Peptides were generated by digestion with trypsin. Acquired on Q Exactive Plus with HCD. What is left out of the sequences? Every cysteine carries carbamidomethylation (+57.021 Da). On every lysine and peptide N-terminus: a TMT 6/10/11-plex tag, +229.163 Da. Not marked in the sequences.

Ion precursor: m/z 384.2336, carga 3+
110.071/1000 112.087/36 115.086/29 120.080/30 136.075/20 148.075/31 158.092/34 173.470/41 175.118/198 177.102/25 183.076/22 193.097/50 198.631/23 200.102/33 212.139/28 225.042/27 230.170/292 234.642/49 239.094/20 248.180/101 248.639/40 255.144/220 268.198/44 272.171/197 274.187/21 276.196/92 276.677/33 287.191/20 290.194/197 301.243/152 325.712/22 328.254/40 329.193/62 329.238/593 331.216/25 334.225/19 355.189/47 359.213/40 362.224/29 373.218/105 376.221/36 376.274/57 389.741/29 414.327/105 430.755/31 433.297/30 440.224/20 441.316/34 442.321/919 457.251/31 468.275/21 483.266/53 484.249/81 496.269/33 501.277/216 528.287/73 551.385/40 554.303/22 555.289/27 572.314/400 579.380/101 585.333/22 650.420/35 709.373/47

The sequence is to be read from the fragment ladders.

With a charge of 3+, the precursor at m/z 384.2336 amounts to 1149.679 Da as a neutral molecule.

The y ions, taken from the C-terminus, build up from water plus a proton (19.018):
y1 175.118: +156.100 = R
y2 272.171: +97.053 = P
y3 373.218: +101.047 = T
y4 501.277: +128.059 = Q
y5 572.314: +71.037 = A
y6 709.373: +137.059 = H
What remains between the final y ion and the whole peptide (MH+)? 441.31 = possibly L/I + V, after taking off the terminal +229.16

Take a proton (1.007) as the start and read the b series from the N-terminus:
b1 329.238: +328.231 = V with the terminal +229.16
b2 442.321: +113.083 = L/I
b3 579.380: +137.059 = H
b4 650.420: +71.040 = A

Sequence matched: VIHAQTPR (theoretical mass 1149.682 Da). Caveat: nothing in these steps tells L from I.

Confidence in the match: confident, 99%
Annotated peaks: 110.07 (immonium H) | 112.09 (immonium R-NH3) | 158.09 (y1-NH3) | 175.12 (y1) | 200.10 (AQ internal) | 230.17 (cleaved tag) | 255.14 (y2-NH3) | 272.17 (y2) | 290.19 (b3²⁺) | 301.24 (a1) | 325.71 (b4²⁺) | 329.24 (b1) | 355.19 (y6²⁺) | 373.22 (y3) | 389.74 (b5²⁺) | 414.33 (a2) | 442.32 (b2) | 483.27 (y4-H2O) | 484.25 (y4-NH3) | 501.28 (y4) | 551.39 (a3) | 554.30 (y5-H2O) | 555.29 (y5-NH3) | 572.31 (y5) | 579.38 (b3) | 650.42 (b4) | 709.37 (y6)